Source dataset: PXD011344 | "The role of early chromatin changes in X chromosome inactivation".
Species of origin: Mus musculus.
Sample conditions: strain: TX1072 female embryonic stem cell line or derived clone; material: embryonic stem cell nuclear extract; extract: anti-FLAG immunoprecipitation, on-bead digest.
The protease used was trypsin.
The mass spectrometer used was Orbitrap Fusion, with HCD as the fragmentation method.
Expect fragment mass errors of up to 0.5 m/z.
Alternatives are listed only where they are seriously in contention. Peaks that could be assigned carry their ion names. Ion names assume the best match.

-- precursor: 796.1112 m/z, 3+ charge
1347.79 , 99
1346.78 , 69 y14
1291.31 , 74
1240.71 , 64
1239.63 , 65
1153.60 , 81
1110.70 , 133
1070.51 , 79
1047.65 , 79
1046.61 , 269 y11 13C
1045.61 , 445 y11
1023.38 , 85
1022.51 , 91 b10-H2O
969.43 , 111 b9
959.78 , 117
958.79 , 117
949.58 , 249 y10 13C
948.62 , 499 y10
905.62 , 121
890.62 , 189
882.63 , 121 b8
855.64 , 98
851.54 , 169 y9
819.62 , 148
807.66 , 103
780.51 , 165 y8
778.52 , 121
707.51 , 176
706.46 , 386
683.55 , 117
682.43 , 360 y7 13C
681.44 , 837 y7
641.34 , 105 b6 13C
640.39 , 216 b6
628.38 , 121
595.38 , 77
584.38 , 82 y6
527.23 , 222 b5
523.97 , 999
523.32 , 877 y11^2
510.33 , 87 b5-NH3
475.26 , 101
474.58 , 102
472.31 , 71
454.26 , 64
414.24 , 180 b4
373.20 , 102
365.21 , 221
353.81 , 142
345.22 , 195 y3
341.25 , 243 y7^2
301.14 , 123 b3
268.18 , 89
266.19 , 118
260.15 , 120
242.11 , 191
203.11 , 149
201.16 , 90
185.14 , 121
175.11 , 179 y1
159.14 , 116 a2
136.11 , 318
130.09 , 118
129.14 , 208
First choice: ADNILIIESAPGFPPAVPPAAGIR [very high]
PTMs: none; Chemical formula: C110H176N28O31; Calculated mass: 2385.3056 Da; Precursor error: +2.6 ppm; Bonds covered: 15 of 23; From protein: Taperin (Tprn, A2AI08); Organism: Mus musculus; Residues the ladder does not order: A1-N3, I7-E8, P11-F13, P19-A21, G22-I23